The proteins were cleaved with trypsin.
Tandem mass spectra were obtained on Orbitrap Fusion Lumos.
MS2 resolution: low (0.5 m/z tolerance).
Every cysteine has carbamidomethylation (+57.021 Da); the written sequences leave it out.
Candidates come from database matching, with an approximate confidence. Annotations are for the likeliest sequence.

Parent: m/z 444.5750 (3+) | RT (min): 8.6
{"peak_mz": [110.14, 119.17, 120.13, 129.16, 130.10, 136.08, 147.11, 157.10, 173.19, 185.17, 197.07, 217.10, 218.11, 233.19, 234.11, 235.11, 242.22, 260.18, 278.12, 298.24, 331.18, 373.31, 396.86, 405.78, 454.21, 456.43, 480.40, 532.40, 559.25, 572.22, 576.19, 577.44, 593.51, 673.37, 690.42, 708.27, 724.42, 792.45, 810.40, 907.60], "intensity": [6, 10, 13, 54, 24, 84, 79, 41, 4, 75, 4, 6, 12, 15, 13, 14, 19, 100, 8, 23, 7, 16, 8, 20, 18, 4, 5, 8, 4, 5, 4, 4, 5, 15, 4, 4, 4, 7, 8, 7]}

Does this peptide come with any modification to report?
No modifications to list.

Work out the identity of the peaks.
110.14 (immonium H) | 120.13 (immonium F) | 129.16 (y1-H2O) | 136.08 (immonium Y) | 147.11 (y1) | 218.11 (y2) | 278.12 (b2) | 331.18 (y3) | 396.86 (y7-H2O^2) | 405.78 (y7^2) | 454.21 (y8^2) | 572.22 (y5) | 593.51 (b10^2) | 673.37 (y6) | 792.45 (y7-H2O) | 810.40 (y7) | 907.60 (y8)

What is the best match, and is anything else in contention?
YNFPHTQLLAK
Estimated probability: 99%

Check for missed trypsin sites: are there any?
No missed cleavages.

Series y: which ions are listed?
y1, y2, y3, y5, y6, y7 and y8.

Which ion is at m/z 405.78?
Assignment for m/z 405.78: y7^2, i.e. the last 7 residues (HTQLLAK), charge 2+.